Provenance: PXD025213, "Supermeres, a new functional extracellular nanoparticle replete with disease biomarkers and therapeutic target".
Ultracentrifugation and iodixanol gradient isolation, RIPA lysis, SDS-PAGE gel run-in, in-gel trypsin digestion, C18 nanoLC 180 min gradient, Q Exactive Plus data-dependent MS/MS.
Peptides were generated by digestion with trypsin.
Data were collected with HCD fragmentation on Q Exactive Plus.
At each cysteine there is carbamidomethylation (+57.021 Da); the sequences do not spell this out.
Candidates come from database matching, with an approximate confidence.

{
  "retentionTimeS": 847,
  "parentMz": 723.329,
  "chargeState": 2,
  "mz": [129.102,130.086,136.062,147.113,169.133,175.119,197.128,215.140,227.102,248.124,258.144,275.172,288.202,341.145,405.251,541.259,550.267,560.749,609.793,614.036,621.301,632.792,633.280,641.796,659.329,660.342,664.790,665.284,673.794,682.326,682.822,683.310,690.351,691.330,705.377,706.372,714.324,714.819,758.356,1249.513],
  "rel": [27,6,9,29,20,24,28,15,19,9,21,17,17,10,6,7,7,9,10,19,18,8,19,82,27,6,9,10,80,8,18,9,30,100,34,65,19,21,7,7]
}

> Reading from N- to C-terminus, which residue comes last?
Lysine (K).

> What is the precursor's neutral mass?
1444.643 Da, which is the difference m/z − 1.00728 multiplied by 2.

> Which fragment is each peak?
y1 (147.113) | y2 (275.172) | y4 (550.267) | y5 (621.301) | y6 (758.356) | y9 2+ (560.749) | y10 (1249.513) | y11 2+ (673.794) | b2 (197.128) | b5 (541.259) | y1-H2O (129.102) | y1-NH3 (130.086) | y2-NH3 (258.144) | y11-CH4SO 2+ (641.796) | y11-H2O 2+ (664.790) | y11-NH3 2+ (665.284) | a2 (169.133) | p-CH4SO 2+ (691.330) | p-H2O 2+ (714.324) | p-NH3 2+ (714.819) | int(PEN) (341.145)

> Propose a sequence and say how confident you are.
VPENTM[Oxidation]HAM[Oxidation]QQK, near certain, 99%

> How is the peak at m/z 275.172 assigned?
m/z 275.172: y2, the last 2 residues (QK), charge 1+.

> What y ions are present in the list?
y1, y2, y4, y5, y6, y9, y10 and y11.